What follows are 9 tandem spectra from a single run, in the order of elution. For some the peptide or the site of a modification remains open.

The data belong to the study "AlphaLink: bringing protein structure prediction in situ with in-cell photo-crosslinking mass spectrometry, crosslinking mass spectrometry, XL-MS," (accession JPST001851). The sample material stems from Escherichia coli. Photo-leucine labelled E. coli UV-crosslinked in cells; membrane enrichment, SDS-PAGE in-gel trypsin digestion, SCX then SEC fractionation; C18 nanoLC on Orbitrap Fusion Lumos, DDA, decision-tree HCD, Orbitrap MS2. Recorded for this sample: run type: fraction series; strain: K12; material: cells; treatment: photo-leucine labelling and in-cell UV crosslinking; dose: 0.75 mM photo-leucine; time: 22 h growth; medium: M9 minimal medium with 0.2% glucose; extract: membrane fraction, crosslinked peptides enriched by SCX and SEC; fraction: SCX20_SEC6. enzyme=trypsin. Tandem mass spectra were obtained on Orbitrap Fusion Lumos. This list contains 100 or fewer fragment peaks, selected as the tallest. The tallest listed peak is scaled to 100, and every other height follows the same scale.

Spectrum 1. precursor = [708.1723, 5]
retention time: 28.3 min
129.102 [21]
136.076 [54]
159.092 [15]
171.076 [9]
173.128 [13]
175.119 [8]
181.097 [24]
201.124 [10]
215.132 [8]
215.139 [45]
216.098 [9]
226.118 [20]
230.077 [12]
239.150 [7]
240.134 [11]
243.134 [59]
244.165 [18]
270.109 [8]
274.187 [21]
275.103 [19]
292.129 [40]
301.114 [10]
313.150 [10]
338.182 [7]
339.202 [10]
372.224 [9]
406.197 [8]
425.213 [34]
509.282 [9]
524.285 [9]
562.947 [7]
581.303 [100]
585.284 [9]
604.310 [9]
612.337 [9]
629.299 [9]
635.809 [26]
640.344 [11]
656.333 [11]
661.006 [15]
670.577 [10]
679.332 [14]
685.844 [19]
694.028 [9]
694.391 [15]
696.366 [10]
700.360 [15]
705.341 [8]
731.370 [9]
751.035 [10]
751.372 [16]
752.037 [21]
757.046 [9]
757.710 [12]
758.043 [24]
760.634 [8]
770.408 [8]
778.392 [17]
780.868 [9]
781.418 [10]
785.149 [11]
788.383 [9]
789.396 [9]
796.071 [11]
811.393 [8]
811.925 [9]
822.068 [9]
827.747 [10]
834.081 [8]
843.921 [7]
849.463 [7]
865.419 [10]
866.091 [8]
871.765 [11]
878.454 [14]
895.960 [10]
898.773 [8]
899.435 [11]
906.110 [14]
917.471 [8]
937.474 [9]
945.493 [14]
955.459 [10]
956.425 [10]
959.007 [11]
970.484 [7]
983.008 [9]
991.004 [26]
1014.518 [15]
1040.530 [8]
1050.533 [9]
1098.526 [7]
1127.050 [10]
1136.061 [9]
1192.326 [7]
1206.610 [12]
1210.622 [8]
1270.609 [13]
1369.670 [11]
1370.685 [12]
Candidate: QSATGTKTDTPIQKVPQSISVVTAEEM[Oxidation]ALHQPK
Estimated confidence: 90%
Chemical formula: C151H254N42O53S; Calculated monoisotopic mass: 3535.8192 Da; Source protein: Ferrichrome outer membrane transporter/phage receptor (fhuA, P06971); Protein positions: 65-97; Organism: Escherichia coli; Measured neutral mass: 3535.825 Da
Ion assignments: {"635.809": "y11²⁺", "991.004": "y18²⁺", "129.102": "y1-H2O", "244.165": "y2", "778.392": "y14²⁺", "661.006": "y18³⁺", "878.454": "y16²⁺", "1270.609": "y11", "1370.685": "y12 iso1", "1206.610": "y11-CH4SO", "656.333": "b7-H2O", "1369.670": "y12", "959.007": "y18-CH4SO²⁺", "509.282": "y4", "372.224": "y3", "694.028": "y19³⁺", "983.008": "b19-NH3²⁺", "585.284": "y10²⁺", "216.098": "b2", "1040.530": "y19²⁺", "770.408": "b15-NH3²⁺", "270.109": "b3-NH3", "849.463": "y23³⁺", "1098.526": "y9"}

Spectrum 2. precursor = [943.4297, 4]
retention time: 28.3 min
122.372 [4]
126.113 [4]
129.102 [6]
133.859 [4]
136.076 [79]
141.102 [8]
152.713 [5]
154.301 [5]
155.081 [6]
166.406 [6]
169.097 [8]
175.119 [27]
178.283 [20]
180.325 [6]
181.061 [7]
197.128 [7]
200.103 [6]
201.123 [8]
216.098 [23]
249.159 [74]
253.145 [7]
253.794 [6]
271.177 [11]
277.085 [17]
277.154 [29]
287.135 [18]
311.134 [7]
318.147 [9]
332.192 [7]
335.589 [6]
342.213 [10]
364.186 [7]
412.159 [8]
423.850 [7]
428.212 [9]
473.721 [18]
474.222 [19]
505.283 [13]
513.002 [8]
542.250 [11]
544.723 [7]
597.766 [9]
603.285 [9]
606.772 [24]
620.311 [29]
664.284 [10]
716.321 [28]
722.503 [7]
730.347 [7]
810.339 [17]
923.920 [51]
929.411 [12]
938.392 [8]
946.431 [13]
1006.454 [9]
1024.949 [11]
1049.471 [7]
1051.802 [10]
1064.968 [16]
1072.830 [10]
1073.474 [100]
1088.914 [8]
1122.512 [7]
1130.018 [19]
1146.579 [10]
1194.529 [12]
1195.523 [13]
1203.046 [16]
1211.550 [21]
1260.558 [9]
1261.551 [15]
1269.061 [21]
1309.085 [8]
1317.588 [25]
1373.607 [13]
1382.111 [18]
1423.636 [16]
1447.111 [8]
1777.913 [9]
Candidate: YLSQAGAGLMELDYLPSDKVYEDEHPNDDSSRR
Estimated confidence: 90%
Chemical formula: C161H244N44O59S; Calculated monoisotopic mass: 3769.7166 Da; Source protein: LPS-assembly protein LptD (lptD, Q8XA13); Protein positions: 278-310; Organism: Escherichia coli; Measured neutral mass: 3769.690 Da
Ion assignments: {"1073.474": "y18²⁺", "136.076": "Imm-Y", "249.159": "a2", "923.920": "y15²⁺", "277.154": "b2", "175.119": "y1", "606.772": "y10²⁺", "216.098": "int. SQ", "1269.061": "y21²⁺", "1211.550": "y20²⁺", "474.222": "y8²⁺ iso1", "1130.018": "y19²⁺", "473.721": "y8²⁺", "287.135": "int. SQA", "810.339": "y13²⁺", "1064.968": "y18-NH3²⁺", "946.431": "y8", "505.283": "y4", "1195.523": "y10-H2O iso1", "1194.529": "y10-H2O", "929.411": "y8-NH3", "542.250": "y9²⁺", "1024.949": "y17²⁺", "664.284": "y11²⁺", "428.212": "int. PSDK", "597.766": "y10-H2O²⁺", "1260.558": "y21-NH3²⁺", "201.123": "int. LS", "169.097": "y4³⁺", "364.186": "b3", "730.347": "b8-H2O", "253.145": "y4²⁺", "200.103": "int. QA"}

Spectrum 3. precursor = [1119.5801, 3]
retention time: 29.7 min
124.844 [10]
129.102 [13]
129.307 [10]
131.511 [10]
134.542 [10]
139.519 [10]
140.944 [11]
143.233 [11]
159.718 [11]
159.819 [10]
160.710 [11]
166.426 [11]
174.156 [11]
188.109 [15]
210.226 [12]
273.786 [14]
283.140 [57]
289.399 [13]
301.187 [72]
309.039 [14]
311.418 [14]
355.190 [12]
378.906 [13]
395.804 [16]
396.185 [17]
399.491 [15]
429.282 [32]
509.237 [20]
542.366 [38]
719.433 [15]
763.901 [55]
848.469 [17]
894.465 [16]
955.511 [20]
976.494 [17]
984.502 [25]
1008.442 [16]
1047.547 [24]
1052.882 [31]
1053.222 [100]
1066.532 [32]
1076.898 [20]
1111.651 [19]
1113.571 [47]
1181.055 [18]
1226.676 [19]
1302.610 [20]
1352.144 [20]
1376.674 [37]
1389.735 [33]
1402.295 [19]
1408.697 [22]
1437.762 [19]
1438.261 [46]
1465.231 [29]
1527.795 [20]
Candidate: EAPGQPEPVRTVDALGNVHYDDNQVILKGPK
Estimated confidence: 90%
Chemical formula: C147H234N42O48; Calculated monoisotopic mass: 3355.7161 Da; Source protein: LPS-assembly protein LptD (lptD, Q8XA13); Protein positions: 93-123; Organism: Escherichia coli; Measured neutral mass: 3355.718 Da
Ion assignments: {"1053.222": "y29³⁺ iso1", "301.187": "y3", "283.140": "int. PGQ", "763.901": "y13²⁺", "1113.571": "prec-H2O³⁺", "1438.261": "y26²⁺ iso1", "542.366": "y5", "1376.674": "b13", "1389.735": "y12", "429.282": "y4", "1052.882": "y29³⁺", "984.502": "b19²⁺", "509.237": "int. PGQPE", "955.511": "y17²⁺", "1226.676": "y11", "1437.762": "y26²⁺", "1111.651": "y10", "1181.055": "b22²⁺", "129.102": "y1-H2O"}

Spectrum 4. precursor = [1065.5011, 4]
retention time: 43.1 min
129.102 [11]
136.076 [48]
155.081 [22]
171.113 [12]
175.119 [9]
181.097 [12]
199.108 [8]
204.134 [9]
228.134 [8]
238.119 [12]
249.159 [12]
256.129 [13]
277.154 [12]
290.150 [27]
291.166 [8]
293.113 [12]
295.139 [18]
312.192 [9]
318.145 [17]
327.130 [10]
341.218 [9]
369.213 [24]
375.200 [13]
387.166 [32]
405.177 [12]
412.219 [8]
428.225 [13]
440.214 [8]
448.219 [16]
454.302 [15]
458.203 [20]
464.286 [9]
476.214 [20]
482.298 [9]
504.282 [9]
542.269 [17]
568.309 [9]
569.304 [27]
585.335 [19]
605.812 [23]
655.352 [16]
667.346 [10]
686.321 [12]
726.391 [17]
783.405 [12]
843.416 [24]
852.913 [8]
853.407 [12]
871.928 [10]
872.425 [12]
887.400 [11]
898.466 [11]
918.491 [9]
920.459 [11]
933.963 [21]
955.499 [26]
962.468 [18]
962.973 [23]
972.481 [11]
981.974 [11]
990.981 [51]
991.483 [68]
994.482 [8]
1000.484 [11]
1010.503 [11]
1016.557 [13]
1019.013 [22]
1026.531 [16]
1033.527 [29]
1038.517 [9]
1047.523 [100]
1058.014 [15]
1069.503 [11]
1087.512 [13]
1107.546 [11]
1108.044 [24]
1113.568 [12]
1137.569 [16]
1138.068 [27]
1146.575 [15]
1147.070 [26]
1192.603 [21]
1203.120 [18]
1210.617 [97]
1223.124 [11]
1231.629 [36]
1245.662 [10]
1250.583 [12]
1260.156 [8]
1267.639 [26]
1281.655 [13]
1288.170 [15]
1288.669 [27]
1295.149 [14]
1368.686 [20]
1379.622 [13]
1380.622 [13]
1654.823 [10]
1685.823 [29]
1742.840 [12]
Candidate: unassigned
Measured neutral mass: 4257.975 Da

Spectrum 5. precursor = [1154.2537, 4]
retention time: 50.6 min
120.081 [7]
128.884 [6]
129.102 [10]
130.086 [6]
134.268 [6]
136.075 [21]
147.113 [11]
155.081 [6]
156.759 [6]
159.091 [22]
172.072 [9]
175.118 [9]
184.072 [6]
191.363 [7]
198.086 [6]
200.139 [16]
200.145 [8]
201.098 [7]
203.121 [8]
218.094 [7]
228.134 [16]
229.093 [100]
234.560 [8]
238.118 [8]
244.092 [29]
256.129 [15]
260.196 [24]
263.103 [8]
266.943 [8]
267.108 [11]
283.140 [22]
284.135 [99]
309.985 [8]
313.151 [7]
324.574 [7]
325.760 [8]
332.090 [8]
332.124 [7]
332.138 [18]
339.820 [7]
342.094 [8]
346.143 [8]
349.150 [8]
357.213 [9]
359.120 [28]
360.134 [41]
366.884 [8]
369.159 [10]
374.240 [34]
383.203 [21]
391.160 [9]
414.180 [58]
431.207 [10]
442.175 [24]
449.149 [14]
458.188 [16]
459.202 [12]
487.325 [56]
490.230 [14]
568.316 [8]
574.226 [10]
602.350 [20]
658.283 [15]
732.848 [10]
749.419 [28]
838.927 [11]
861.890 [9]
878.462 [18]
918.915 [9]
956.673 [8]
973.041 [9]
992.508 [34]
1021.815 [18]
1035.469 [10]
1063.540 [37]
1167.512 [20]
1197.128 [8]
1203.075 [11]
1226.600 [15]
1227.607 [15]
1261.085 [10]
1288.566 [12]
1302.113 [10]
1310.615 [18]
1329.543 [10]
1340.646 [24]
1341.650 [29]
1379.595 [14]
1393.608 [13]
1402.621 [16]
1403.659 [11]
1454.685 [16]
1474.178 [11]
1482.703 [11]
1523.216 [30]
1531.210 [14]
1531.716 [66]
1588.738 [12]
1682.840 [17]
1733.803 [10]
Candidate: GGNMVDQDWM[Oxidation]DSSNPGTWTDESRHPDTQLNYANEFDLNIK
Estimated confidence: 98%
Chemical formula: C195H285N55O72S2; Calculated monoisotopic mass: 4612.9772 Da; Source protein: Protease 7 (ompT, P58603); Protein positions: 98-137; Organism: Escherichia coli; Measured neutral mass: 4612.986 Da
Ion assignments: {"229.093": "b3", "487.325": "y4", "360.134": "b4", "1063.540": "y9", "374.240": "y3", "992.508": "y8", "1341.650": "y11 iso1", "359.120": "int. DQD", "749.419": "y6", "442.175": "b5-NH3", "260.196": "y2", "1340.646": "y11", "159.091": "Imm-W", "136.075": "Imm-Y", "602.350": "y5", "878.462": "y7", "332.138": "a4", "1310.615": "y22²⁺", "1682.840": "y14", "458.188": "int. VDQD", "1227.607": "y10 iso1", "658.283": "int. PGTWTD", "256.129": "int. PGT", "1226.600": "y10", "449.149": "int. DWM[Oxidation]", "490.230": "int. FDLN", "1531.210": "y26²⁺", "459.202": "b5", "147.113": "y1", "1403.659": "y23²⁺", "1474.178": "y25-NH3²⁺", "1482.703": "y25²⁺", "574.226": "b6", "431.207": "a5", "129.102": "y1-H2O", "1302.113": "y22-NH3²⁺", "391.160": "int. NEF", "357.213": "y3-NH3", "346.143": "int. MVD", "349.150": "int. NYA", "238.118": "int. PGT-H2O", "120.081": "Imm-F", "201.098": "a3", "130.086": "y1-NH3"}

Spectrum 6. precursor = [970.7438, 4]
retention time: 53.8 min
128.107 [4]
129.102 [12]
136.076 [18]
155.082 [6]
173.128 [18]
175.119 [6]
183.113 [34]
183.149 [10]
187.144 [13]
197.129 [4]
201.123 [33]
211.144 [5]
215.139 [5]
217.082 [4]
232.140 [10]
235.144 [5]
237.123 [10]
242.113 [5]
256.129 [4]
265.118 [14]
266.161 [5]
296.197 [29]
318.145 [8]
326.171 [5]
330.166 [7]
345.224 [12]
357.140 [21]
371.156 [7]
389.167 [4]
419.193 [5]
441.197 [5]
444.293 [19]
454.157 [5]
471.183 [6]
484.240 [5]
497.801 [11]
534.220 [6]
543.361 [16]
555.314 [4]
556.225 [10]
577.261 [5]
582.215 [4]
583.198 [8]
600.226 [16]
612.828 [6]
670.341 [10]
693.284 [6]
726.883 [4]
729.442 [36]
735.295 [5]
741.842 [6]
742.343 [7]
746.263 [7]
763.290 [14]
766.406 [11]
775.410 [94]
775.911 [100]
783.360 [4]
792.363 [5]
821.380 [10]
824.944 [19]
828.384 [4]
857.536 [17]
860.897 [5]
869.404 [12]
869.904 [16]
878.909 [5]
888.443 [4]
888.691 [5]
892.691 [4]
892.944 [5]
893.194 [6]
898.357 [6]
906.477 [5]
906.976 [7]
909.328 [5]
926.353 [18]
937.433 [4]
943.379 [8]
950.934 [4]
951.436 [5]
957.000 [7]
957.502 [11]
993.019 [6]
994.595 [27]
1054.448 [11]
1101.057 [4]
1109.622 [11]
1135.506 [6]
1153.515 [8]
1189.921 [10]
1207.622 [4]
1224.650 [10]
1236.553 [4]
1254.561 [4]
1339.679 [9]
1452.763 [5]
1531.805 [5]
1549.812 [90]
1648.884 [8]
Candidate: VTIPGSDNEYYKVTLDTATYVPIDDDHKWVVLGR
Estimated confidence: 99%
Chemical formula: C176H267N43O56; Calculated monoisotopic mass: 3878.9367 Da; Source protein: Outer membrane protein assembly factor BamA (bamA, P0A942); Protein positions: 599-632; Organism: Escherichia coli; Measured neutral mass: 3878.946 Da
Ion assignments: {"775.911": "y13²⁺ iso1", "775.410": "y13²⁺", "1549.812": "y13", "729.442": "y6", "183.113": "b2-H2O", "201.123": "b2", "296.197": "b3-H2O", "994.595": "y8", "357.140": "int. PGSD", "444.293": "y4", "824.944": "y14²⁺", "136.076": "Imm-Y", "173.128": "a2", "857.536": "y7", "600.226": "int. PGSDNE", "543.361": "y5", "265.118": "int. TY", "187.144": "int. TI-CO", "345.224": "y3", "497.801": "y8²⁺", "1109.622": "y9", "766.406": "y13-H2O²⁺", "957.502": "y16²⁺ iso1", "556.225": "int. PIDDD", "1224.650": "y10", "670.341": "b7", "232.140": "y2", "237.123": "int. TY-CO", "183.149": "int. IP-CO", "1339.679": "y11", "1648.884": "y14", "330.166": "int. TLD", "906.976": "y15²⁺ iso1", "957.000": "y16²⁺", "612.828": "y10²⁺", "693.284": "int. PIDDDH", "155.082": "int. PG", "175.119": "y1", "471.183": "int. PGSDN", "1452.763": "y12", "242.113": "int. PGS", "1531.805": "y13-H2O", "266.161": "int. HK", "906.477": "y15²⁺", "441.197": "int. PIDD", "215.139": "int. TI", "326.171": "int. PID", "211.144": "int. IP", "555.314": "b6", "1207.622": "y21²⁺", "217.082": "int. DT", "726.883": "y12²⁺", "389.167": "int. DTAT", "197.129": "int. VP"}

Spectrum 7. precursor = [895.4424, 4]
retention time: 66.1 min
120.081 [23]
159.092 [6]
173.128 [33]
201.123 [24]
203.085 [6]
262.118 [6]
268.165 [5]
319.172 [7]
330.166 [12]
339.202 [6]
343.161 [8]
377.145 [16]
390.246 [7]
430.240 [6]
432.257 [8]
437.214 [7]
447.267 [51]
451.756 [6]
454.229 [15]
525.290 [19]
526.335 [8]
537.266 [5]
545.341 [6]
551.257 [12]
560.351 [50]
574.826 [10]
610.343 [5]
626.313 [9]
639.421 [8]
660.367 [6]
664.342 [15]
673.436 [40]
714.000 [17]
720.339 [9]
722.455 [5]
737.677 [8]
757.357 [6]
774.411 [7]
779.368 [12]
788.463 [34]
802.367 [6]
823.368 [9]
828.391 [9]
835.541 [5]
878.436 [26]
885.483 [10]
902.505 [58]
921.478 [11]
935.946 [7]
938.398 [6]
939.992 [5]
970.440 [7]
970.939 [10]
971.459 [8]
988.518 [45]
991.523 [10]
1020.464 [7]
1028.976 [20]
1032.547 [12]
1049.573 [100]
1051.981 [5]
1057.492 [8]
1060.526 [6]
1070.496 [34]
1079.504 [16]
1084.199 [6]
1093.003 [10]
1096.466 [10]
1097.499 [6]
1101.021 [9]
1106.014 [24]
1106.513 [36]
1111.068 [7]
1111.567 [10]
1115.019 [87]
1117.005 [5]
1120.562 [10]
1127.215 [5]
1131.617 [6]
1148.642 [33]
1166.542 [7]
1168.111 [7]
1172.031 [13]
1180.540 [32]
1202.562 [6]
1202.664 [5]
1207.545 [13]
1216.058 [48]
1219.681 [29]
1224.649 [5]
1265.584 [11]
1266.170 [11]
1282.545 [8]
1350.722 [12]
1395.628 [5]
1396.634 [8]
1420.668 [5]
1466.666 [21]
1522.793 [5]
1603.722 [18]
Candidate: SLEANNGHDGTWIAHPGLADTAMAVFNDILGSRK
Estimated confidence: 99%
Chemical formula: C155H240N46O50S; Calculated monoisotopic mass: 3577.7372 Da; Source protein: Malate synthase A (aceB, P08997); Protein positions: 354-387; Organism: Escherichia coli; Measured neutral mass: 3577.740 Da
Ion assignments: {"1049.573": "y9", "1115.019": "b22²⁺", "902.505": "y8", "447.267": "y4", "560.351": "y5", "1216.058": "b24²⁺", "988.518": "y19²⁺", "673.436": "y6", "1106.513": "b22-NH3²⁺", "1070.496": "b21-H2O²⁺", "788.463": "y7", "173.128": "a2", "1148.642": "y10", "1180.540": "b23²⁺", "1219.681": "y11", "1106.014": "b22-H2O²⁺", "201.123": "b2", "120.081": "Imm-F", "1466.666": "b14", "1028.976": "b20²⁺", "525.290": "y9²⁺", "1603.722": "b15", "377.145": "int. FND", "1079.504": "b21²⁺", "454.229": "int. PGLAD", "1207.545": "b24-NH3²⁺", "1172.031": "b23-NH3²⁺", "1032.547": "y9-NH3", "330.166": "b3", "1350.722": "y12", "1265.584": "b25²⁺", "1096.466": "b11", "574.826": "y10²⁺", "885.483": "y8-NH3", "823.368": "b8", "1282.545": "b12", "971.459": "b19²⁺", "1396.634": "b13 iso1", "343.161": "int. NDI", "390.246": "y3", "935.946": "b18²⁺", "1020.464": "b20-NH3²⁺", "451.756": "y8²⁺", "938.398": "b9", "339.202": "int. PGLA", "159.092": "Imm-W", "262.118": "int. FN", "203.085": "int. AM", "1131.617": "y10-NH3", "430.240": "y4-NH3", "802.367": "b15²⁺", "610.343": "y11²⁺", "939.992": "y18²⁺", "268.165": "int. PGL", "1522.793": "y14", "1395.628": "b13"}

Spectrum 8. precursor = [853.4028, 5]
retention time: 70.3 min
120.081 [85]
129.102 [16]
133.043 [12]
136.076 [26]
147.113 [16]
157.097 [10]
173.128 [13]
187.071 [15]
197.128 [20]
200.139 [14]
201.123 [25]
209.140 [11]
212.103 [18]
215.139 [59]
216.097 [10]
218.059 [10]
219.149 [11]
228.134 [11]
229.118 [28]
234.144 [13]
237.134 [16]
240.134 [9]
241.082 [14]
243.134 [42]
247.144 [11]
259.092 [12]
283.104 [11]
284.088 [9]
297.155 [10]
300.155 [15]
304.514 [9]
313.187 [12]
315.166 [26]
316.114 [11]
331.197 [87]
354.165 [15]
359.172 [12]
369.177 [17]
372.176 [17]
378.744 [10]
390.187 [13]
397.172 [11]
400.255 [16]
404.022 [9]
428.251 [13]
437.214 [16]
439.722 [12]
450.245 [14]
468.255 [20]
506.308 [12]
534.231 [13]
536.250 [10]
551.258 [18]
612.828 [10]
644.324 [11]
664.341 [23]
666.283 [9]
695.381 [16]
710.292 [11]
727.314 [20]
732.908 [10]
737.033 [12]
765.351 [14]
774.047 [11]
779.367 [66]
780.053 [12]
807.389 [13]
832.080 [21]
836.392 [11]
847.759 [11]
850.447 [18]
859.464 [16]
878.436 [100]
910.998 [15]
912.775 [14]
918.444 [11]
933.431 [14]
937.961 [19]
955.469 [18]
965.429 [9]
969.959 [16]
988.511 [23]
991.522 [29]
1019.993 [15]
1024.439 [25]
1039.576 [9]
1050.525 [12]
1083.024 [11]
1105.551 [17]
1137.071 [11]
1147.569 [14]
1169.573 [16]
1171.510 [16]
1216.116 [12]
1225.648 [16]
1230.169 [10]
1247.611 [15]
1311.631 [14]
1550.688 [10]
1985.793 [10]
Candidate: VTNLTDYGC[Carbamidomethyl]FVEIEEGVEGLVHVSEM[Oxidation]DWTNKNIHPSK
Estimated confidence: 90%
Chemical formula: C186H284N48O63S2; Calculated monoisotopic mass: 4261.9936 Da; Source protein: Small ribosomal subunit protein bS1 (rpsA, P0AG69); Protein positions: 284-320; Organism: Escherichia coli; Measured neutral mass: 4261.978 Da
Ion assignments: {"331.197": "y3", "120.081": "Imm-F", "315.166": "b3", "136.076": "Imm-Y", "1024.439": "b9", "201.123": "b2", "468.255": "y4", "937.961": "y16-CH4SO²⁺", "955.469": "y25³⁺", "372.176": "int. EIE", "1171.510": "b10", "400.255": "a4", "129.102": "y1-H2O", "695.381": "y6", "969.959": "y16²⁺", "147.113": "y1", "354.165": "int. EIE-H2O", "300.155": "int. EGL", "450.245": "y4-H2O", "1311.631": "y23²⁺", "428.251": "b4", "234.144": "y2", "807.389": "b7", "173.128": "a2", "133.043": "Imm-C(cam)", "313.187": "y3-H2O", "644.324": "b6", "316.114": "int. EEG", "612.828": "y10²⁺", "157.097": "y3-H2O²⁺", "297.155": "b3-H2O"}

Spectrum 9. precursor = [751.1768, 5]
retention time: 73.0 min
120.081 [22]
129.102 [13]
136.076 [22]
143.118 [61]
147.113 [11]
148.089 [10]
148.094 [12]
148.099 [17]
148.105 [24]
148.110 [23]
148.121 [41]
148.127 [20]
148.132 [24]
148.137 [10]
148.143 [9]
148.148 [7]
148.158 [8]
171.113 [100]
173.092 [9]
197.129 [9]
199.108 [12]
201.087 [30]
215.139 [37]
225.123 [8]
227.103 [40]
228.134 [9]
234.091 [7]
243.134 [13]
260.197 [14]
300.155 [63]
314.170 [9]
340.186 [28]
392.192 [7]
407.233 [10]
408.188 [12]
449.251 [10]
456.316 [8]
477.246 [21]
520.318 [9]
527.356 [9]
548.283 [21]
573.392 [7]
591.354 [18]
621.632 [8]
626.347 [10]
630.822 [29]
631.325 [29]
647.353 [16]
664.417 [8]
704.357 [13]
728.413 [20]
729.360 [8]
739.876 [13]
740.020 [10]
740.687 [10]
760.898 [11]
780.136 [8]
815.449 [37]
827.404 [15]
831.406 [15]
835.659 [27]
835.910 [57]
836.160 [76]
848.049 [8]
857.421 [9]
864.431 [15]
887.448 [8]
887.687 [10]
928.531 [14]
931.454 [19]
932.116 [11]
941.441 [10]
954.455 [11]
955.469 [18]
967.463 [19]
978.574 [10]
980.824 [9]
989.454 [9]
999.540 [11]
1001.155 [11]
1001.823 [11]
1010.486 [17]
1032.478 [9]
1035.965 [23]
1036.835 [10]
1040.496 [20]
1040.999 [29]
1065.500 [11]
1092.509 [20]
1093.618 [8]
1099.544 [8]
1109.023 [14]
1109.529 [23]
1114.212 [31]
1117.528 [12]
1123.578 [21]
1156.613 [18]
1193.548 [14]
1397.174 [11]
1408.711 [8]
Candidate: VAEIPELHAVSEFIHFAC[Carbamidomethyl]TSEDINNLSHALM[Oxidation]LK
Estimated confidence: 90%
Chemical formula: C166H259N43O52S2; Calculated monoisotopic mass: 3750.8386 Da; Source protein: Adenylosuccinate lyase (purB, P0AB89); Protein positions: 104-136; Organism: Escherichia coli; Measured neutral mass: 3750.848 Da
Ion assignments: {"171.113": "b2", "300.155": "b3", "143.118": "a2", "815.449": "y7", "1040.999": "y18²⁺ iso1", "340.186": "int. EIP", "1109.529": "y19²⁺ iso1", "120.081": "Imm-F", "548.283": "int. PELHA", "477.246": "int. PELH", "1040.496": "y18²⁺", "728.413": "y6", "1156.613": "y10", "591.354": "y5", "647.353": "int. PELHAV", "1109.023": "y19²⁺", "928.531": "y8", "260.197": "y2", "129.102": "y1-H2O", "147.113": "y1", "407.233": "y3", "978.574": "y9-CH4SO", "626.347": "y11-H2O²⁺", "314.170": "int. AEI", "520.318": "y4", "527.356": "y5-CH4SO", "664.417": "y6-CH4SO", "456.316": "y4-CH4SO"}